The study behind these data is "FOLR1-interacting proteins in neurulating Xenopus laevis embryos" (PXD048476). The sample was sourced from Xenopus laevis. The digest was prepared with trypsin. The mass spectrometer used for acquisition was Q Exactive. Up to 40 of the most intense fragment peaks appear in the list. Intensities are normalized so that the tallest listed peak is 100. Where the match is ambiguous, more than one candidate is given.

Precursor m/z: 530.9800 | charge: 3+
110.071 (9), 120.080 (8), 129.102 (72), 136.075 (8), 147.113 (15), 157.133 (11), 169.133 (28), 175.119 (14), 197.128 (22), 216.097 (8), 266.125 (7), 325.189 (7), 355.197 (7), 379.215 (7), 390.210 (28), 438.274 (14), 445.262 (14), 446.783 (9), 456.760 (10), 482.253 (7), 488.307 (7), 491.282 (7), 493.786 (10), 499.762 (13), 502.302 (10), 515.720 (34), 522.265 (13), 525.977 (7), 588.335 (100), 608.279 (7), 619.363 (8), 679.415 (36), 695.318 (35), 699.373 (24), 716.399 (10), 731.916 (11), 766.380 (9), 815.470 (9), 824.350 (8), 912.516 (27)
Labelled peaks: y1 = 147.113 | y5 = 491.282 | y6 = 588.335 | y7 = 716.399 | y8 = 815.470 | y9 = 912.516 | y9^2+ = 456.760 | y14^2+ = 731.916 | b3 = 355.197 | b6 = 679.415 | b8^2+ = 438.274 | b9^2+ = 502.302 | y1-H2O = 129.102 | y7-NH3 = 699.373 | b9-NH3^2+ = 493.786 | internal-PV-CO = 169.133 | internal-PV = 197.128 | internal-PVQ = 325.189
Ranking:
  KPEKPVPVQPSGSIK (confident, 99%)
Molecular formula: C72H123N19O21
Calculated mass: 1589.9141 Da
Precursor mass error: +2.6 ppm
Explained intensity: 61%
Bonds covered: 8 of 14
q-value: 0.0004
Neutral mass: 1589.918 Da
Residues the ladder does not order: P2-E3, K4-V6, S11-I14